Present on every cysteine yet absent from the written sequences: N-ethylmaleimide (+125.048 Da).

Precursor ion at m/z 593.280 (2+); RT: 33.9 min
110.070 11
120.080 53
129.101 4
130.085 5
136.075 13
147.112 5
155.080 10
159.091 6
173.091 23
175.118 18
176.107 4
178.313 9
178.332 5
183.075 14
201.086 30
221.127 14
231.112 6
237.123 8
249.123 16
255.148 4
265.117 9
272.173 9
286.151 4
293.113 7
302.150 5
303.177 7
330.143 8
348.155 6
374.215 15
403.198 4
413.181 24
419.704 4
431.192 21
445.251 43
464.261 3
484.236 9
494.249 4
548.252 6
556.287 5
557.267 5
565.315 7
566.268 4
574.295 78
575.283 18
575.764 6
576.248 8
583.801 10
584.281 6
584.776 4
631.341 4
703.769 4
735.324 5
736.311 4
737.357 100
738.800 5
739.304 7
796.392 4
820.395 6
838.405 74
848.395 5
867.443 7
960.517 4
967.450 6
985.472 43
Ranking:
  EAFTYEAAQR | high, 99%
Modifications: none
Elemental formula: C52H76N14O18
Calculated monoisotopic mass: 1184.5462 Da
Bond coverage: 8 of 9
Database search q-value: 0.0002
Neutral mass: 1184.545 Da
Order taken from the database: E1-A2
Peak identities: 175.118 (y(1)); 303.177 (y(2)); 374.215 (y(3)); 445.251 (y(4)); 574.295 (y(5)); 737.357 (y(6)); 838.405 (y(7)); 419.704 (y(7)++); 985.472 (y(8)); 201.086 (b(2)); 348.155 (b(3)); 286.151 (y(2)-NH3); 556.287 (y(5)-H2O); 557.267 (y(5)-NH3); 820.395 (y(7)-H2O); 484.236 (y(8)-H2O++); 183.075 (b(2)-H2O); 330.143 (b(3)-H2O); 431.192 (b(4)-H2O); 173.091 (a(2)); 221.127 (internal FT-CO); 231.112 (internal FT-H2O); 237.123 (internal TY-CO); 249.123 (internal FT); 265.117 (internal TY); 293.113 (internal YE); 120.080 (imm F); 136.075 (imm Y)

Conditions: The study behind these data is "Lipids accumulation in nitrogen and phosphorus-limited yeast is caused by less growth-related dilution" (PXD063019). Organisms in this study: Yarrowia lipolytica and Rhodotorula toruloides. Sample conditions: strain: IFO0880; material: cells; method: label-free data-dependent acquisition, Orbitrap Fusion Lumos. enzyme=trypsin. Peptide fragmentation: HCD.